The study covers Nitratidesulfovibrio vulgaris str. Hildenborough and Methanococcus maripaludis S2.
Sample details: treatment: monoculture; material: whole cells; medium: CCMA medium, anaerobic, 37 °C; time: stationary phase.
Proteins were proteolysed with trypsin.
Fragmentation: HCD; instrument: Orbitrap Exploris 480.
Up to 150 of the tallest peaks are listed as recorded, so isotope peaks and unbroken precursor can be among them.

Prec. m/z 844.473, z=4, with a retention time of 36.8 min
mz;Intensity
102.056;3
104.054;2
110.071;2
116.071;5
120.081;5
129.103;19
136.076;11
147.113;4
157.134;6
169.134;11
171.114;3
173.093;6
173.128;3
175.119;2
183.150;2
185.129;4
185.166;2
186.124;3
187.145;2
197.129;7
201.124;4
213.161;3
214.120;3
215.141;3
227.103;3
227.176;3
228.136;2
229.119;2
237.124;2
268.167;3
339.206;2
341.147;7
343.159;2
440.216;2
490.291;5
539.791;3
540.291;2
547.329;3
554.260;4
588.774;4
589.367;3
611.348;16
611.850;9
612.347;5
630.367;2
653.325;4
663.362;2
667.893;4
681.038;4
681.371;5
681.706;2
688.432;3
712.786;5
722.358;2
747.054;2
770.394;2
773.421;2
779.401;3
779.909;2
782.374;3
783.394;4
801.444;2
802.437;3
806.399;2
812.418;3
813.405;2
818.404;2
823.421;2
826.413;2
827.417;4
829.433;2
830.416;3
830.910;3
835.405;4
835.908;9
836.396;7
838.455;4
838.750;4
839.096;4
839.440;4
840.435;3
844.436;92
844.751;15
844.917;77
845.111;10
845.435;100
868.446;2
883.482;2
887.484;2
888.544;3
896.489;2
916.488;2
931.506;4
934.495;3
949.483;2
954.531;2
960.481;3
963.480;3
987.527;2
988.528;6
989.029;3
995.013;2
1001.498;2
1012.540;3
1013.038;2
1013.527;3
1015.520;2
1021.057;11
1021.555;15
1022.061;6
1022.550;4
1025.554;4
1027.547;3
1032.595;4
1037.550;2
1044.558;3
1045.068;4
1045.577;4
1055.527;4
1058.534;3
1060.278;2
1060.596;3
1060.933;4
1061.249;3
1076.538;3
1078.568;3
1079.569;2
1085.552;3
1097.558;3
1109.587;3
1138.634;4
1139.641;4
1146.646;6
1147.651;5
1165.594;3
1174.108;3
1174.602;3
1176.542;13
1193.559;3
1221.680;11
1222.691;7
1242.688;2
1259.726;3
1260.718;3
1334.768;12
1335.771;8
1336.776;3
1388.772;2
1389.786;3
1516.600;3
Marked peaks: {"102.056": "imm E", "129.103": "y1-H2O", "147.113": "y1", "169.134": "a2", "173.093": "y4-NH3 2+", "197.129": "b2", "201.124": "y2-NH3", "268.167": "b3", "339.206": "b4", "341.147": "internal-PEN", "343.159": "internal-ENV", "440.216": "internal-PENV", "490.291": "y5", "554.260": "internal-PENVN", "589.367": "y6", "611.348": "b11 2+", "611.850": "b11 2+ isotope", "612.347": "b11 2+ 2nd isotope", "630.367": "y13 2+", "653.325": "internal-PENVNV", "667.893": "b12 2+", "681.038": "y20 3+", "681.371": "y20 3+ isotope", "681.706": "y20 3+ 2nd isotope", "688.432": "y7", "801.444": "y16 2+", "829.433": "b15-NH3 2+", "887.484": "b16 2+", "888.544": "y9", "1012.540": "y20-NH3 2+", "1013.038": "y20-NH3 2+ isotope", "1021.057": "y20 2+", "1021.555": "y20 2+ isotope", "1022.061": "y20 2+ 2nd isotope", "1032.595": "y11", "1146.646": "y12", "1147.651": "y12 isotope", "1221.680": "b11", "1222.691": "b11 isotope", "1242.688": "y13-NH3", "1259.726": "y13", "1334.768": "b12", "1335.771": "b12 isotope", "1336.776": "b12 2nd isotope", "1388.772": "y14", "1389.786": "y14 isotope"}
Rank 1: PVAALIREEIEIPENVNVEINGSTVVVKSGAK
Chance of being right: 90%
Other possibilities: none
Modified residues: none
Theoretical neutral mass: 3373.8457 Da
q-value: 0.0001
Protein match: Large ribosomal subunit protein uL6 (rpl6, Q6LXD7)
Protein positions: 2-33
Organism: Methanococcus maripaludis
Precursor neutral mass: 3373.863 Da
Residues whose order the peaks leave open: P1-V2, L5-E11, P13-V16, N17-V18, G22-S23, T24-V25, K28-A31